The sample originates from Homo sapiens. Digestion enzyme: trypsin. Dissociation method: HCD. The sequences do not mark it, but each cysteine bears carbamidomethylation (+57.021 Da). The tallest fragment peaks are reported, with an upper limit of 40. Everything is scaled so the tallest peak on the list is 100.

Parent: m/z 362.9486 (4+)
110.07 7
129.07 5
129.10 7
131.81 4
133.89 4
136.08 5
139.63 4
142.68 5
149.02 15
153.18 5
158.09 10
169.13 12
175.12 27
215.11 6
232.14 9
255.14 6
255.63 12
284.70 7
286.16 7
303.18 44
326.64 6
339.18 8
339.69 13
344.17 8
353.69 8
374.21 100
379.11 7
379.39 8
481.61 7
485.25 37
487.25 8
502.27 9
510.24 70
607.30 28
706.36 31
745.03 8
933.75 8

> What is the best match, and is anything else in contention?
RHTDPVQLQAAGR
Conf.: 0.99

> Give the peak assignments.
110.07 = imm(H); 129.07 = int. AG; 158.09 = y1-NH3; 175.12 = y1; 215.11 = y2-NH3; 232.14 = y2; 255.63 = b4++; 303.18 = y3; 353.69 = b6++; 374.21 = y4; 485.25 = y5-NH3; 502.27 = y5; 510.24 = b4; 607.30 = b5; 706.36 = b6

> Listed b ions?
b4, b5 and b6.

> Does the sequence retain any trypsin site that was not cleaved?
Yes; the enzyme missed 1, after R1.

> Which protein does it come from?
GRB2-related adapter protein 2 (GRAP2, O75791), residues 260 to 272.